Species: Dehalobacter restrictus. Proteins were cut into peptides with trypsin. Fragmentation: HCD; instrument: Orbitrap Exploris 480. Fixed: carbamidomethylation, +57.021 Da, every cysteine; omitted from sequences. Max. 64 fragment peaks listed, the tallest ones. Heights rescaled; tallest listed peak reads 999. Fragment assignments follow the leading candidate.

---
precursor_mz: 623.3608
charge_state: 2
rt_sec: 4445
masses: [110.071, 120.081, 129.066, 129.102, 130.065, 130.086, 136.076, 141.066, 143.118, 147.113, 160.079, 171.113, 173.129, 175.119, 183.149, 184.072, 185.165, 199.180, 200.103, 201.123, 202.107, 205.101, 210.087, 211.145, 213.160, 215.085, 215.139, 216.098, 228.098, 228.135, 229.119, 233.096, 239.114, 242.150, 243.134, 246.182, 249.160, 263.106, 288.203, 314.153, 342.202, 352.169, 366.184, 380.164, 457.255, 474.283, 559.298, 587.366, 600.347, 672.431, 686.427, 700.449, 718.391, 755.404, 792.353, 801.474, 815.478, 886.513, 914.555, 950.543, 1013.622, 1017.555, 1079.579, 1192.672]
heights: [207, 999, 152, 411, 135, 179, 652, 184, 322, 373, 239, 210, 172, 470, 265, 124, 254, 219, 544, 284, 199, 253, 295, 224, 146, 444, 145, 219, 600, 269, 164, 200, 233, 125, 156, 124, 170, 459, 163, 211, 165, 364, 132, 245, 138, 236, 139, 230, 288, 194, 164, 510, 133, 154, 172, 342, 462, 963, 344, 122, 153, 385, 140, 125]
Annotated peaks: 147.113 y1 +K; 246.182 y2 +V; 672.431 y6; 801.474 y7 +E; 914.555 y8 +L; 1013.622 y9 +V; 233.096 b2 +MT; 129.102 y1-H2O; 130.086 y1-NH3; 215.085 b2-H2O; 314.153 b3-H2O; 205.101 a2
Sequence: MTVLELAELVK
Conf.: 99%
Also possible: none close
Calculated mass: 1244.7050 Da
Error: +1.6 ppm
Intensity explained: 18%
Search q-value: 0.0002
From protein: Large ribosomal subunit protein bL12 (rplL, A0A857DH65)
Position in protein: 14-24
Protein's organism: Dehalobacter restrictus
Observed mass: 1244.707 Da
Residues the ladder does not order: M1-T2, L6-L9